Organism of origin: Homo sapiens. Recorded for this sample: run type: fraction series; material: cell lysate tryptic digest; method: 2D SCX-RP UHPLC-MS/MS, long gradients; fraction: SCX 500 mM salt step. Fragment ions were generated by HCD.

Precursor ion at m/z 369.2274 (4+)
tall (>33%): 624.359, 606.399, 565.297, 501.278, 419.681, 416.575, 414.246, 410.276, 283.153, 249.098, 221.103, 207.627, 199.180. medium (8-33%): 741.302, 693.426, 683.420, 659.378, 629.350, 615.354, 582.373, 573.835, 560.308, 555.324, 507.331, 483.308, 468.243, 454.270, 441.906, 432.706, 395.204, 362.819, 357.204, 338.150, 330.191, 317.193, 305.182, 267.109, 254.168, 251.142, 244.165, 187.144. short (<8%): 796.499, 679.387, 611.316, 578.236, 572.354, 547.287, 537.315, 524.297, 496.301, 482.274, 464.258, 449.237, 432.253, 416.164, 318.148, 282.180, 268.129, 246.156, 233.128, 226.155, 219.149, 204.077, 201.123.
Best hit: LITVRPTKPYGTK
ID confidence: 0.99
Not ruled out: n/a
Molecular formula: C68H116N18O18 | Monoisotopic mass: 1472.8715 Da | Intensity explained: 25% | From protein: RNA helicase aquarius (AQR, O60306) | Location: 564-576 | Species: Homo sapiens | Observed mass: 1472.880 Da
Annotated peaks: y11 2+ 624.359; y11 3+ 416.575; y5 565.297; a2 199.180; y5 2+ 283.153; y10 2+ 573.835; y12 3+ 454.270; y4 468.243; y3 305.182; y11-H2O 2+ 615.354; y5-H2O 547.287; y9 2+ 524.297